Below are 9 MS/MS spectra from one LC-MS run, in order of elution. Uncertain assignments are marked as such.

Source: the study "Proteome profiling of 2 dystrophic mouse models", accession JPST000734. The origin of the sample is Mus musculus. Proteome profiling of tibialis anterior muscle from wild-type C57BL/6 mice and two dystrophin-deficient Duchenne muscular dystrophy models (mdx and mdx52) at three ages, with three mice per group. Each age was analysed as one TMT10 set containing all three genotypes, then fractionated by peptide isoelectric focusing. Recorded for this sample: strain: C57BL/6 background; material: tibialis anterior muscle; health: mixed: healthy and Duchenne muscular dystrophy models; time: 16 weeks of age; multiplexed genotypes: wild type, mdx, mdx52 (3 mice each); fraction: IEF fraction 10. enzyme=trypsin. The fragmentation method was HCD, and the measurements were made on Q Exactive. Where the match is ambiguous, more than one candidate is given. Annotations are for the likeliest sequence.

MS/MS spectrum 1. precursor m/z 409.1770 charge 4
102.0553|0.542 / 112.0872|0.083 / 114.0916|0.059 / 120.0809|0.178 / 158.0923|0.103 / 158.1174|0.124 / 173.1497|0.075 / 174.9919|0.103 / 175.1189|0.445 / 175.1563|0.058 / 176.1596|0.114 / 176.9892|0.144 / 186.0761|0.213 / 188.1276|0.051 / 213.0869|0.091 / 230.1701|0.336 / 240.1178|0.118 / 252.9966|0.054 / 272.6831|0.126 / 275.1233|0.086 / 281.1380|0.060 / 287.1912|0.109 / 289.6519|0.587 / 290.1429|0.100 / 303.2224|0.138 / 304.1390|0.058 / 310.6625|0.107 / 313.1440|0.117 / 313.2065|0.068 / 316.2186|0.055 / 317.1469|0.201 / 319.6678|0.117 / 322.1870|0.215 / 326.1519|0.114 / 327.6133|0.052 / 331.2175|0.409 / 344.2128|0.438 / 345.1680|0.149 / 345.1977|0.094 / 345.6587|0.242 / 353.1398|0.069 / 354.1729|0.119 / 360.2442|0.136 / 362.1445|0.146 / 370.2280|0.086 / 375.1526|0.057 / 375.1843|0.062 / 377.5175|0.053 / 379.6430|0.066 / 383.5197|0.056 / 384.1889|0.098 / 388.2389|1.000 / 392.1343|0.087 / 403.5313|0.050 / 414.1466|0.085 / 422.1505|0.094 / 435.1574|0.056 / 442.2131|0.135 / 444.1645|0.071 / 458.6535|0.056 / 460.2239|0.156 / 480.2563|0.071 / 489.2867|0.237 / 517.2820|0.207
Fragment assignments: 102.0553 -> Imm-E | 112.0872 -> Imm-R-NH3 | 120.0809 -> Imm-F | 158.0923 -> y1-NH3+ | 175.1189 -> y1+ | 230.1701 -> intact tag | 303.2224 -> a1+ | 322.1870 -> y2+ | 331.2175 -> b1+ | 360.2442 -> a2+ | 370.2280 -> b2-H2O+ | 379.6430 -> y6-H2O++ | 388.2389 -> b2+ | 444.1645 -> y7-H2O++ | 480.2563 -> y4+ | 489.2867 -> a3+ | 517.2820 -> b3+
Possible sequences:
  [TMT6plex]-TGEPDEEEGTFR plus a calcium ion in place of two protons (+37.947 Da), site not determined 90%
Protein's organism: Mus musculus | Neutral mass: 1632.679 Da

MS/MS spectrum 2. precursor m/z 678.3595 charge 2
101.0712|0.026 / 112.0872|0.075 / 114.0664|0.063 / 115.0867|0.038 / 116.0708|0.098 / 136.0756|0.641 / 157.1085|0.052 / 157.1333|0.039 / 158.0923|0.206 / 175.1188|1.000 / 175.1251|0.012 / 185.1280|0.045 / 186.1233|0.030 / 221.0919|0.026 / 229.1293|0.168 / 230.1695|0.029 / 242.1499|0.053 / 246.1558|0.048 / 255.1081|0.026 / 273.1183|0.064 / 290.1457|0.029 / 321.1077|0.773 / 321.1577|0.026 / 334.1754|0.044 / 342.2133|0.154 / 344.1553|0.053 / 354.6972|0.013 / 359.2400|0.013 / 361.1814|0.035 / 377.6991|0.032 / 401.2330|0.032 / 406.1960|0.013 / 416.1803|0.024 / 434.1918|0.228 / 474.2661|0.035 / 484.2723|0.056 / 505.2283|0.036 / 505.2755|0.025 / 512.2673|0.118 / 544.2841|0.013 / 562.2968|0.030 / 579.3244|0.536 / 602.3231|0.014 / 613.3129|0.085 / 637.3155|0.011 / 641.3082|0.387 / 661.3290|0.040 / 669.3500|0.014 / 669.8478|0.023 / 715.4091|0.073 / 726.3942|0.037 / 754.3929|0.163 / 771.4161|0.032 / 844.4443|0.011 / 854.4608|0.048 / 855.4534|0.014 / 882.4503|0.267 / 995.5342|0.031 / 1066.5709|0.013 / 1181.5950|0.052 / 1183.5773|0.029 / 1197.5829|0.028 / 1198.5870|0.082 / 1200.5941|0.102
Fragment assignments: 101.0712 -> Imm-Q | 112.0872 -> Imm-R-NH3 | 157.1085 -> y1-H2O+ | 158.0923 -> y1-NH3+ | 175.1188 -> y1+ | 230.1695 -> intact tag | 273.1183 -> y2-NH3+ | 290.1457 -> y2+ | 344.1553 -> y3-NH3+ | 361.1814 -> y3+ | 474.2661 -> y4+ | 484.2723 -> a3+ | 512.2673 -> b3+ | 602.3231 -> y5+ | 613.3129 -> a4+ | 641.3082 -> b4+ | 669.3500 -> prec-H2O++ | 669.8478 -> prec-NH3++ | 715.4091 -> y6+ | 726.3942 -> a5+ | 754.3929 -> b5+ | 844.4443 -> y7+ | 854.4608 -> a6+ | 882.4503 -> b6+ | 995.5342 -> b7+ | 1066.5709 -> b8+ | 1181.5950 -> b9+
Possible sequences:
  [TMT6plex]-D[Dehydrated]GQELQIADR 85%
Monoisotopic mass: 1354.7044 Da | Bonds covered: 7 of 9 | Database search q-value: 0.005 | Protein's organism: Mus musculus | Neutral mass: 1354.704 Da

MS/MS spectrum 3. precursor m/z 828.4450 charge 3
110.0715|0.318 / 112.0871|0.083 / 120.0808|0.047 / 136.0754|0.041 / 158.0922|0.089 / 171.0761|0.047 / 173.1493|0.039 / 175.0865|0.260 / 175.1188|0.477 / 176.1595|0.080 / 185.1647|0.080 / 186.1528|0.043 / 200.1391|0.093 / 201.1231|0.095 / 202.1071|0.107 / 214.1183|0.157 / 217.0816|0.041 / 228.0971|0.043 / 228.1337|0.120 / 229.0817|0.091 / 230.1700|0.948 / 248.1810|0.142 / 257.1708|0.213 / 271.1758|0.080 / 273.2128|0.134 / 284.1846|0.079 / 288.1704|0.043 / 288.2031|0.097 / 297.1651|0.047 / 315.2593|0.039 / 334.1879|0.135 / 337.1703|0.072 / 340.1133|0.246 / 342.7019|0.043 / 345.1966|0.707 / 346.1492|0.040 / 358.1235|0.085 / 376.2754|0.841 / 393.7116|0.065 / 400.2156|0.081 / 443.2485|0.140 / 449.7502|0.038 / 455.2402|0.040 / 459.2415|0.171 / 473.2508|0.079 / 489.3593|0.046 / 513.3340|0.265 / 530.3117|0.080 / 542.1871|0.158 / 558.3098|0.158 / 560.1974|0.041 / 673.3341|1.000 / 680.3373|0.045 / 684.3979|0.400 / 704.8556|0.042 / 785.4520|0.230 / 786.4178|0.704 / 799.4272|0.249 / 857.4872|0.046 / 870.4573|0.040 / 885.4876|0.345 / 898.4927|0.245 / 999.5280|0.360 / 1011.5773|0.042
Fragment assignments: 110.0715 -> Imm-H | 200.1391 -> internal NI-CO | 214.1183 -> internal NV | 217.0816 -> internal TD | 228.1337 -> internal NI | 230.1700 -> intact tag | 257.1708 -> y2++ | 334.1879 -> y4-NH3++ | 342.7019 -> y4++ | 345.1966 -> b1+ | 376.2754 -> y1+ | 400.2156 -> y5++ | 449.7502 -> y6++ | 459.2415 -> b2+ | 513.3340 -> y2+ | 530.3117 -> a3+ | 558.3098 -> b3+ | 673.3341 -> b4+ | 684.3979 -> y4+ | 786.4178 -> b5+ | 799.4272 -> y5+ | 857.4872 -> a6+ | 885.4876 -> b6+ | 898.4927 -> y6+ | 999.5280 -> b7+ | 1011.5773 -> y7+
Possible sequences:
  [TMT6plex]-N[Deamidated]NVDLVNIGSTDIVDGNHK[TMT6plex] 95%
Monoisotopic mass: 2482.3069 Da | Bonds covered: 13 of 18 | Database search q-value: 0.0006 | Protein's organism: Mus musculus | Neutral mass: 2482.313 Da

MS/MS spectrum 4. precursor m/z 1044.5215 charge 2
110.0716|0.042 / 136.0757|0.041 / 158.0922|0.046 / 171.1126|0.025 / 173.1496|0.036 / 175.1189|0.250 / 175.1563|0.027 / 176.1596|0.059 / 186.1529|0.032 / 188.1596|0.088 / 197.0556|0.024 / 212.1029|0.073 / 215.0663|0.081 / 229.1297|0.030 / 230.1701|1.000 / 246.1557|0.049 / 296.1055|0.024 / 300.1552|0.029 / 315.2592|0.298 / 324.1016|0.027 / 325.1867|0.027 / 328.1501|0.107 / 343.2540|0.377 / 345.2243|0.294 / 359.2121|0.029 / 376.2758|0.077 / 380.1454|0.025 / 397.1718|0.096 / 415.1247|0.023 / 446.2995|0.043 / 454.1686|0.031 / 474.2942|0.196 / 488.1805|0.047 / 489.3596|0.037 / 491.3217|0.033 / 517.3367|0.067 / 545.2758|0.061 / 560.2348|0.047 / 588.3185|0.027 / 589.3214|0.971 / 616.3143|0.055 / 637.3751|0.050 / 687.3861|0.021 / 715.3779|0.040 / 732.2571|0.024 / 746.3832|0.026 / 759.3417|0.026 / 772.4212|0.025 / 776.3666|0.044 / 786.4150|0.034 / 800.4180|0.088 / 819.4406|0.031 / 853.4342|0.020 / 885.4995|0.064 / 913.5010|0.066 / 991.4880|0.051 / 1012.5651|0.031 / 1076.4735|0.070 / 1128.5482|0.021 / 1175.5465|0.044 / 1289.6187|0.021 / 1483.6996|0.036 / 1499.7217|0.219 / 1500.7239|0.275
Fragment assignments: 110.0716 -> Imm-H | 136.0757 -> Imm-Y | 158.0922 -> y1-NH3+ | 171.1126 -> internal VA | 175.1189 -> y1+ | 212.1029 -> internal PN | 229.1297 -> y2-NH3+ | 230.1701 -> intact tag | 246.1557 -> y2+ | 315.2592 -> a1+ | 325.1867 -> internal PNI | 343.2540 -> b1+ | 345.2243 -> y3+ | 446.2995 -> a2+ | 454.1686 -> internal GNEH[Oxidation] | 474.2942 -> b2+ | 589.3214 -> b3+ | 759.3417 -> y6-NH3+ | 772.4212 -> a5+ | 776.3666 -> y6+ | 800.4180 -> b5+ | 913.5010 -> b6+ | 1012.5651 -> b7+ | 1076.4735 -> y9+ | 1175.5465 -> y10+ | 1499.7217 -> y13+ | 1500.7239 -> y13+ iso1
Possible sequences:
  [TMT6plex]-IMDPNIVGNEH[Oxidation]YDVAR 70%
Neutral mass: 2087.028 Da

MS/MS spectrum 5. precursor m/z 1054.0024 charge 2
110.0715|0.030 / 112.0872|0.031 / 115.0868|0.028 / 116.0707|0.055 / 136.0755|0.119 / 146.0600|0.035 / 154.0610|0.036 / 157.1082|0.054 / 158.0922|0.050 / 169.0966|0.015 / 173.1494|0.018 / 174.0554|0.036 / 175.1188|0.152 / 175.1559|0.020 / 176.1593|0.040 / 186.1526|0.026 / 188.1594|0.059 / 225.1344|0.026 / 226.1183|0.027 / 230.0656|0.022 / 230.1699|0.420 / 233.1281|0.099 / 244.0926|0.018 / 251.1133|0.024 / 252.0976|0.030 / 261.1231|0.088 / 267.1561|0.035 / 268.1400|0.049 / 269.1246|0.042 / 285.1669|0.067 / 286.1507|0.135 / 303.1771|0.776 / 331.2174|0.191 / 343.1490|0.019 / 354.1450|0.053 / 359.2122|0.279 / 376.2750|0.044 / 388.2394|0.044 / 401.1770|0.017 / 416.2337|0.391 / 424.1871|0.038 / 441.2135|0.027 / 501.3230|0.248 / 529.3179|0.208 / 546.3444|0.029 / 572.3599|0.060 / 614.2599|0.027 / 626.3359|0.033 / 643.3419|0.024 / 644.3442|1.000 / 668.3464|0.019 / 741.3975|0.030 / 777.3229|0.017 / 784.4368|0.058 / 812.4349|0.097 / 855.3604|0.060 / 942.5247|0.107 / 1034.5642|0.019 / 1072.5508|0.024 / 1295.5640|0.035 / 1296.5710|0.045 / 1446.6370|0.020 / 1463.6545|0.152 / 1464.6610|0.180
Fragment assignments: 112.0872 -> Imm-R-NH3 | 136.0755 -> Imm-Y | 157.1082 -> y1-H2O+ | 158.0922 -> y1-NH3+ | 169.0966 -> internal PA | 175.1188 -> y1+ | 230.1699 -> intact tag | 233.1281 -> internal PY-CO | 244.0926 -> internal DQ | 261.1231 -> internal PY | 285.1669 -> y2-H2O+ | 286.1507 -> y2-NH3+ | 303.1771 -> y2+ | 331.2174 -> a1+ | 354.1450 -> internal YW[Trp->Kynurenin] | 359.2122 -> b1+ | 388.2394 -> a2+ | 401.1770 -> y3-NH3+ | 416.2337 -> b2+ | 424.1871 -> internal PYY | 501.3230 -> a3+ | 529.3179 -> b3+ | 614.2599 -> internal PYYW[Trp->Kynurenin] | 626.3359 -> b4-H2O+ | 644.3442 -> b4+ | 741.3975 -> b5+ | 777.3229 -> internal PYYW[Trp->Kynurenin]Y | 784.4368 -> a6+ | 812.4349 -> b6+ | 855.3604 -> y6-NH3+ | 1072.5508 -> b8+ | 1295.5640 -> y9+ | 1296.5710 -> y9+ iso1 | 1446.6370 -> y11-NH3+ | 1463.6545 -> y11+ | 1464.6610 -> y11+ iso1
Possible sequences:
  [TMT6plex]-EGIDPAPYYW[Trp->Kynurenin]YTDQR 85%
Monoisotopic mass: 2105.9897 Da | Bonds covered: 9 of 14 | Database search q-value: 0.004 | Protein's organism: Mus musculus | Neutral mass: 2105.990 Da

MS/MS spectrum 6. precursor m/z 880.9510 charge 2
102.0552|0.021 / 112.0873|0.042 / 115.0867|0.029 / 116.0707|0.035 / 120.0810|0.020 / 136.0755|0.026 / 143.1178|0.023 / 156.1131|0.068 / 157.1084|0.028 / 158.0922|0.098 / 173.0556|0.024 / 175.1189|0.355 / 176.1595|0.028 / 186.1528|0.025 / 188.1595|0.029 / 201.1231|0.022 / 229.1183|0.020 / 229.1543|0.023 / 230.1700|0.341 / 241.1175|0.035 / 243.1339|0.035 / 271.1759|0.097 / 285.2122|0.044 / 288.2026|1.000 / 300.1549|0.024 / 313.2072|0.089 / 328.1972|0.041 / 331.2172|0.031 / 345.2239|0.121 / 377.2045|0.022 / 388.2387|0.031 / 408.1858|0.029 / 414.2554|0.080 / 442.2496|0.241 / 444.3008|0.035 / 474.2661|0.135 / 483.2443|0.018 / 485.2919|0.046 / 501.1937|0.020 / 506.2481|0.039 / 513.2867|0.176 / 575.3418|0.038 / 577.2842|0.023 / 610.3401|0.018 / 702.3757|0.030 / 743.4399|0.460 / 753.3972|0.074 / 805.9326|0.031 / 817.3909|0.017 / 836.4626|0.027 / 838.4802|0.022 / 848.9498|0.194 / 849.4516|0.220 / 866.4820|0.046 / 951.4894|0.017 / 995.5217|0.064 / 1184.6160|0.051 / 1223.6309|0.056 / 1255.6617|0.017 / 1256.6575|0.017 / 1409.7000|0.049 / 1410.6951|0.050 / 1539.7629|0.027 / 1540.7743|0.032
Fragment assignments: 102.0552 -> Imm-E | 112.0873 -> Imm-R-NH3 | 157.1084 -> y1-H2O+ | 158.0922 -> y1-NH3+ | 175.1189 -> y1+ | 230.1700 -> intact tag | 271.1759 -> y2-NH3+ | 288.2026 -> y2+ | 300.1549 -> internal LDA | 377.2045 -> b1+ | 442.2496 -> b2-CH4SO+ | 474.2661 -> y4+ | 483.2443 -> internal PE[Methyl]IE | 506.2481 -> b2+ | 513.2867 -> b3-CH4SO+ | 577.2842 -> b3+ | 610.3401 -> b4-CH4SO+ | 702.3757 -> y6+ | 753.3972 -> b5-CH4SO+ | 817.3909 -> b5+ | 848.9498 -> prec-CH4SO++ | 849.4516 -> prec-CH4SO++ iso1 | 866.4820 -> b6-CH4SO+ | 995.5217 -> b7-CH4SO+ | 1184.6160 -> y10+ | 1223.6309 -> b9-CH4SO+ | 1255.6617 -> y11+ | 1256.6575 -> y11+ iso1 | 1409.7000 -> b11-CH4SO+ | 1410.6951 -> b11-CH4SO+ iso1
Possible sequences:
  [TMT6plex]-M[Oxidation]EAPE[Methyl]IELDADLR 80%
  [TMT6plex]-M[Oxidation]EAPEIE[Methyl]LDADLR 5%
The doubt is over which residue is modified.
Protein's organism: Mus musculus | Neutral mass: 1759.887 Da

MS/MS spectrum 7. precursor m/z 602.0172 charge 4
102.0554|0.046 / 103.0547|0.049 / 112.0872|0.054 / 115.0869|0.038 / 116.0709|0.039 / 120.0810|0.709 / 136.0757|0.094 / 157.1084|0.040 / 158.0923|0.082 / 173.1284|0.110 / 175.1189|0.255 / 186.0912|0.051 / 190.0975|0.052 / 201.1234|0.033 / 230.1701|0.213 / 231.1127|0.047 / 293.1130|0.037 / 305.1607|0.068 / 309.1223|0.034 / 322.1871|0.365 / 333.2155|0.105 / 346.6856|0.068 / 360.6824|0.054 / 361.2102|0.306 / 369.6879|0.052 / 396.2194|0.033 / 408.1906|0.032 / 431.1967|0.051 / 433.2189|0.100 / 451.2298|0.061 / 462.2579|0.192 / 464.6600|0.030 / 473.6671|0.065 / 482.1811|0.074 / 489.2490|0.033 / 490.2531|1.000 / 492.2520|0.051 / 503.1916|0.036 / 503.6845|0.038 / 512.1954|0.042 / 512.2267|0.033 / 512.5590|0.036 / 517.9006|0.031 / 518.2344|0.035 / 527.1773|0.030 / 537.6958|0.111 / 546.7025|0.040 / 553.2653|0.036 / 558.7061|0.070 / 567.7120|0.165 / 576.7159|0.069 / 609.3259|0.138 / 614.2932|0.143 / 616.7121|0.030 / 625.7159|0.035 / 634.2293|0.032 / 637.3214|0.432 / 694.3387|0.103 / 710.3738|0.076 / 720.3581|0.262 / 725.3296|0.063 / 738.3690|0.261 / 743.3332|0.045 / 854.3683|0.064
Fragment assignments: 102.0554 -> Imm-E | 112.0872 -> Imm-R-NH3 | 120.0810 -> Imm-F | 136.0757 -> Imm-Y | 157.1084 -> y1-H2O+ | 158.0923 -> y1-NH3+ | 173.1284 -> internal TV-CO | 175.1189 -> y1+ | 201.1234 -> internal TV | 230.1701 -> intact tag | 293.1130 -> internal EY | 305.1607 -> y2-NH3+ | 322.1871 -> y2+ | 333.2155 -> a1+ | 361.2102 -> b1+ | 433.2189 -> y3-H2O+ | 451.2298 -> y3+ | 462.2579 -> a2+ | 490.2531 -> b2+ | 567.7120 -> y8-H2O++ | 576.7159 -> y8++ | 609.3259 -> a3+ | 614.2932 -> y4+ | 625.7159 -> y9-NH3++ | 634.2293 -> y9++ | 637.3214 -> b3+ | 710.3738 -> a4+ | 720.3581 -> b4-H2O+ | 725.3296 -> y5-H2O+ | 738.3690 -> b4+ | 743.3332 -> y5+ | 854.3683 -> y6-NH3+
Possible sequences:
  [TMT6plex]-MEFTVTSLDENQEYEFR, carrying a calcium ion in place of two protons (+37.947 Da) at an undetermined site 90%
Protein's organism: Mus musculus | Neutral mass: 2404.040 Da

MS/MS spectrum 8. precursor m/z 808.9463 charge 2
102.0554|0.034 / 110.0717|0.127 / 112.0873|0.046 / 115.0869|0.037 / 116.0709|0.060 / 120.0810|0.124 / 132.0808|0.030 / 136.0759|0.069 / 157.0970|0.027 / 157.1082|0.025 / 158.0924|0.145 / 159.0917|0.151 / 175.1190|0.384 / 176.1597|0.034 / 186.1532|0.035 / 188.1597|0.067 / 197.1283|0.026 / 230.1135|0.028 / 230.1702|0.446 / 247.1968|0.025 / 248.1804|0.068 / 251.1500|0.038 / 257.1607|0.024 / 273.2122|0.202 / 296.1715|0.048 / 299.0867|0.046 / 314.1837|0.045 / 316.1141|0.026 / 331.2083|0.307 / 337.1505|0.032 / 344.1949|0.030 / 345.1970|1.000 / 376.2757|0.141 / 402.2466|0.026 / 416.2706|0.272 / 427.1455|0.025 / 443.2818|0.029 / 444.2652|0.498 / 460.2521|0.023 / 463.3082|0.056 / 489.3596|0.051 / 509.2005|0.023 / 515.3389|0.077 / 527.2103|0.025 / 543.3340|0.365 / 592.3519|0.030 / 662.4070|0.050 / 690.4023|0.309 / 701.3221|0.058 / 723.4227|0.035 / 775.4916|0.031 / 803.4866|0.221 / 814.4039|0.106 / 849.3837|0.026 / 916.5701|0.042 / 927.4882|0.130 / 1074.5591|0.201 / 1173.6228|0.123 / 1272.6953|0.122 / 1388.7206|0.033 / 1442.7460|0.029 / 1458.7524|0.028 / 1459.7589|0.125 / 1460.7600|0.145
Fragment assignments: 102.0554 -> Imm-E | 112.0873 -> Imm-R-NH3 | 120.0810 -> Imm-F | 157.0970 -> internal GV | 157.1082 -> y1-H2O+ | 158.0924 -> y1-NH3+ | 175.1190 -> y1+ | 230.1702 -> intact tag | 257.1607 -> y2-NH3+ | 314.1837 -> y3-NH3+ | 331.2083 -> y3+ | 345.1970 -> b1+ | 416.2706 -> a2+ | 444.2652 -> b2+ | 460.2521 -> y4+ | 515.3389 -> a3+ | 543.3340 -> b3+ | 662.4070 -> a4+ | 690.4023 -> b4+ | 701.3221 -> y7+ | 775.4916 -> a5+ | 803.4866 -> b5+ | 814.4039 -> y8+ | 916.5701 -> b6+ | 927.4882 -> y9+ | 1074.5591 -> y10+ | 1173.6228 -> y11+ | 1272.6953 -> y12+
Possible sequences:
  [TMT6plex]-DVVFLID[Dehydrated]GSEGVR 75%
  [TMT6plex]-DVVFLIDGS[Dehydrated]EGVR 10%
The doubt is over which residue is modified.
Protein's organism: Mus musculus | Neutral mass: 1615.878 Da

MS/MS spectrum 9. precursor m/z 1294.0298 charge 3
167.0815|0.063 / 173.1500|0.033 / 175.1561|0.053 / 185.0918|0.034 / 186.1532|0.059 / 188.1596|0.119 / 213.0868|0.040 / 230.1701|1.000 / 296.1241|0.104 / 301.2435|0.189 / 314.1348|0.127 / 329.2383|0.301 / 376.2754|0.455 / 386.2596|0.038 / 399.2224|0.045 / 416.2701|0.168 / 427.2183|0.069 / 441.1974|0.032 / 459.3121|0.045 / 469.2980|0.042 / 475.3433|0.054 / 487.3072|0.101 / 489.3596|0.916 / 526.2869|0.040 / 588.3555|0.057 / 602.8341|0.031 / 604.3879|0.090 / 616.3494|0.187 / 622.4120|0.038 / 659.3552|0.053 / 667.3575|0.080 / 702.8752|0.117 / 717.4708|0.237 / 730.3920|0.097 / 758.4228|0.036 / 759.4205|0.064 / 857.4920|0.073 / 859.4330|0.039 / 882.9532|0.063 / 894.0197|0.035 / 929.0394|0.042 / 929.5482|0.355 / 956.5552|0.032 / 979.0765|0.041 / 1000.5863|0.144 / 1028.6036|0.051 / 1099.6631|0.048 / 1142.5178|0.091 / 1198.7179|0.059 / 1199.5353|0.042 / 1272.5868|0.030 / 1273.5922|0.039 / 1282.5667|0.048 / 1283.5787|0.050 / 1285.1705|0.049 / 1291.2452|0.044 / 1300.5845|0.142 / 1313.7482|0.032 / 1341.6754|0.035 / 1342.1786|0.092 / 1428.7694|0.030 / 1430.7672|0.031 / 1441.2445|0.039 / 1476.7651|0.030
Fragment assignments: 167.0815 -> internal PS-H2O | 185.0918 -> internal PS | 213.0868 -> internal PD | 230.1701 -> intact tag | 296.1241 -> internal PSE-H2O | 301.2435 -> a1+ | 314.1348 -> internal PSE | 329.2383 -> b1+ | 376.2754 -> y1+ | 416.2701 -> b2+ | 427.2183 -> internal PSEI | 441.1974 -> internal PDLD | 459.3121 -> a3+ | 469.2980 -> b3-H2O+ | 487.3072 -> b3+ | 489.3596 -> y2+ | 526.2869 -> internal PSEIV | 588.3555 -> a4+ | 604.3879 -> y3+ | 616.3494 -> b4+ | 659.3552 -> internal AK[TMT6plex]DD | 717.4708 -> y4+ | 730.3920 -> b5+ | 859.4330 -> b6+ | 929.0394 -> y13++ | 929.5482 -> y6+ | 1000.5863 -> y7+ | 1099.6631 -> y8+ | 1142.5178 -> b9+ | 1198.7179 -> y9+ | 1199.5353 -> b10+ | 1272.5868 -> a11+ | 1273.5922 -> a11+ iso1 | 1282.5667 -> b11-H2O+ | 1283.5787 -> b11-H2O+ iso1 | 1300.5845 -> b11+ | 1313.7482 -> y10+ | 1341.6754 -> b22++ | 1342.1786 -> b22++ iso1 | 1428.7694 -> y11+
Possible sequences:
  [TMT6plex]-VSAENEN[Ammonia-loss]GEGTPSEIVVVAK[TMT6plex]DDVVAPDLDLK[TMT6plex] 70%
Neutral mass: 3879.068 Da